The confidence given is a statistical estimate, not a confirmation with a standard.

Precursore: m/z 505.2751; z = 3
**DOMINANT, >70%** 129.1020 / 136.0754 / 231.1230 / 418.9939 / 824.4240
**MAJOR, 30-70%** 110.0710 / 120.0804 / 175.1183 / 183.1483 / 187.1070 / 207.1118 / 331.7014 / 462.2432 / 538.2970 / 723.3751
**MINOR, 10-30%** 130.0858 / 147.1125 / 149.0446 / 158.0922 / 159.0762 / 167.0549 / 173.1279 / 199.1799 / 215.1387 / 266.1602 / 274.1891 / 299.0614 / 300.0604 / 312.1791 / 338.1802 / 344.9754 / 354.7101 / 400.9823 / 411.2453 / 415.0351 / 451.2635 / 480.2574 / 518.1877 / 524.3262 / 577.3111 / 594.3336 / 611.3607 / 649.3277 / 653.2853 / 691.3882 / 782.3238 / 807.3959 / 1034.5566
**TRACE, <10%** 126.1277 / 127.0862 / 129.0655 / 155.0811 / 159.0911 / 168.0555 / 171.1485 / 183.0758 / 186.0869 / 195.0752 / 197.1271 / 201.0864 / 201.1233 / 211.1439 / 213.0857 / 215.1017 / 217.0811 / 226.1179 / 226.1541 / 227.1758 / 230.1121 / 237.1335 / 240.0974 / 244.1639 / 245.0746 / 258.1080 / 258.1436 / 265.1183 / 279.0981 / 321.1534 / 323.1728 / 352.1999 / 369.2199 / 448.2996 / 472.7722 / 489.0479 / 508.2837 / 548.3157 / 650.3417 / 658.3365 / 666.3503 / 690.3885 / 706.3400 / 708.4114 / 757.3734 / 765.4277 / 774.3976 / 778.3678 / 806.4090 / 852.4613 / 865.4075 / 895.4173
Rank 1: DVKHPITGQSLYR (99%)
Modified residues: none
Calculated mass: 1512.8049 Da
Precursor error: -0.9 ppm
Matched intensity: 37%
Cleavages seen: 10 of 12
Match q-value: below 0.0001
Neutral mass: 1512.803 Da
Fragment ions: y7 (824.4240); Imm-Y (136.0754); a2 (187.1070); b4-H2O (462.2432); y4 (538.2970); y1 (175.1183); Imm-H (110.0710); y6 (723.3751); y9 (1034.5566); y2 (338.1802); b5 (577.3111); y12-NH3^2 (691.3882); y3 (451.2635); b4 (480.2574); y7-NH3 (807.3959); y5-NH3 (649.3277); y1-NH3 (158.0922); b6 (690.3885); y7-H2O (806.4090); y5 (666.3503); y2-NH3 (321.1534); y6-NH3 (706.3400); b2 (215.1017)
Probable second peptide in the scan: QEYDESGPSIVHR, 3+, precursor 506.24. Ions: b2 (258.1080); y2 (312.1791); y3 (411.2453); y4 (524.3262); y5 (611.3607); y6 (708.4114); y7 (765.4277); y8 (852.4613)

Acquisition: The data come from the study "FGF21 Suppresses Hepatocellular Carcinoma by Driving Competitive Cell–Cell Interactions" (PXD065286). Taxon: Canis lupus familiaris. Sample conditions: strain: MDCK; material: cells; genotype: FLAG-tagged ASK1 stable expression with tetracycline-inducible Scrib shRNA; extract: biotin switch, anti-FLAG immunoprecipitation of ASK1, trypsin digest. Protease: trypsin. Acquisition instrument: Q Exactive.